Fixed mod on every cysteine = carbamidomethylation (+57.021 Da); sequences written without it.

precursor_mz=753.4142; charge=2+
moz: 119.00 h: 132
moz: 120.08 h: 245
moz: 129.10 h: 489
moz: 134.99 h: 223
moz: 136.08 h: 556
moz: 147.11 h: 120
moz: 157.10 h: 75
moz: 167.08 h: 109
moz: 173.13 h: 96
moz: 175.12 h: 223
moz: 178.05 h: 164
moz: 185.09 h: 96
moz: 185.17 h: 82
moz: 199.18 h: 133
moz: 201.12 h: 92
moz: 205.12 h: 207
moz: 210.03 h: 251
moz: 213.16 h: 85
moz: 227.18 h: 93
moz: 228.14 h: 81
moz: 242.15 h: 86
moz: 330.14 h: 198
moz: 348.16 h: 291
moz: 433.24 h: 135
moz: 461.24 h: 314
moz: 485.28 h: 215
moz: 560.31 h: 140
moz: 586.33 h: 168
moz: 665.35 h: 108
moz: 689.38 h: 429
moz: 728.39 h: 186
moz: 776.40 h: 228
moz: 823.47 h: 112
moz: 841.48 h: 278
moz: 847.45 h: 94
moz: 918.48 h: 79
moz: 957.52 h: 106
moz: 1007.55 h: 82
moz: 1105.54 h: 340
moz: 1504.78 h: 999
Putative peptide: LLQSTQGIPSYIVS (very likely, 85%); other (long shot, 15%)
Mods: none
Calculated monoisotopic mass: 1504.8137 Da
Mass error: +0.1 ppm
Share of listed intensity explained: 33%
Backbone bonds with an ion: 4 of 13
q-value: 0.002
Protein match: Dihydrolipoyllysine-residue acetyltransferase component of pyruvate dehydrogenase complex, mitochondrial (LAT1, P12695)
Precursor neutral mass: 1504.814 Da
Marked peaks:
205.12,y2
665.35,y6
227.18,b2
728.39,b7
841.48,b8
823.47,b8-18
1007.55,b10-18
199.18,a2
330.14,PSY-18 internal
348.16,PSY internal
461.24,IPSY internal
560.31,PSYIV internal
136.08,imm(Y)

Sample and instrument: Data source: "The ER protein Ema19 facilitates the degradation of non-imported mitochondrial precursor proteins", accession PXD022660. The study covers Chlamydomonas reinhardtii and Saccharomyces cerevisiae. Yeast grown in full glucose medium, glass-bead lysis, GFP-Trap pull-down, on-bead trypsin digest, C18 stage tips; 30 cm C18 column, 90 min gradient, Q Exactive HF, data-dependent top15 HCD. Recorded for this sample: material: cell lysate; medium: full medium with 2% glucose; extract: GFP-Trap co-immunoprecipitation, on-bead tryptic digest. Proteolysis was carried out with trypsin. MS/MS acquired on Q Exactive HF. Fragment m/z values are singly charged equivalents where a charge could be assigned, and as recorded otherwise.